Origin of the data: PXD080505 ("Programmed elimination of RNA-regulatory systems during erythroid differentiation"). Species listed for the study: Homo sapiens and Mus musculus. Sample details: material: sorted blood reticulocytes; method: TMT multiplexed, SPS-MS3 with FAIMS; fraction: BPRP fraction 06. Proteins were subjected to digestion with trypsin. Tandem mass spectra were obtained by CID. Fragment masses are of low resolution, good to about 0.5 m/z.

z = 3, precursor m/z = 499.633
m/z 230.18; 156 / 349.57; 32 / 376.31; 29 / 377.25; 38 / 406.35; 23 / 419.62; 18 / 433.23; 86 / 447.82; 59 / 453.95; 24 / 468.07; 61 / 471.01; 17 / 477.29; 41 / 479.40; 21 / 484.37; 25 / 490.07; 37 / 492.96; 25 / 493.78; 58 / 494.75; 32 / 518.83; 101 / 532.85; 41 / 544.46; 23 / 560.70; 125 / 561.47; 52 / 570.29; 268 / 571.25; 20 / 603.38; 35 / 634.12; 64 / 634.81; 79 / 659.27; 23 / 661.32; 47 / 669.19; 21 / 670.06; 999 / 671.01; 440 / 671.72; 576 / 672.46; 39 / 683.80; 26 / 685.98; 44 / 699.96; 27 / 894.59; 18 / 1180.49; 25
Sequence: [TMT6plex]-FILPVNEGK[TMT6plex], carrying a sodium ion in place of a proton (+21.982 Da) at an undetermined site
Chance of being right: 0.40
Not ruled out: other, probability 0.60
Peak labels: y4++ = 349.57, y1 = 376.31, b1 = 377.25, y2 = 433.23, y6++ = 447.82, b7++ = 532.85, y8++ = 560.70, b3 = 603.38, y6 = 894.59